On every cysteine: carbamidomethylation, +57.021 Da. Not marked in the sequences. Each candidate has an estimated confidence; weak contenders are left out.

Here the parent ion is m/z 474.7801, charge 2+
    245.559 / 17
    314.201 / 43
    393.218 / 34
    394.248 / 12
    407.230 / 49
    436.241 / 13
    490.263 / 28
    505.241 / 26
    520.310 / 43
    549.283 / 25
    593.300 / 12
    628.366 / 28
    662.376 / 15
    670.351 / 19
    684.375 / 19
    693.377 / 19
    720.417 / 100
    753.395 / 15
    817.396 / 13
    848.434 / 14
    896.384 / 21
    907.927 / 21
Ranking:
- EVSLIYPK: 0.90
Elemental formula: C45H73N9O13 | Calculated monoisotopic mass: 947.5328 Da
Peak identities: y6 720.417, y3 407.230, y4 520.310

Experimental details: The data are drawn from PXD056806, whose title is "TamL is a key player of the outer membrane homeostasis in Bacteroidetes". The sample material stems from Flavobacterium johnsoniae. Experimental condition: medium: CYE medium. Digest: trypsin. The experiment used timsTOF Pro as its mass spectrometer.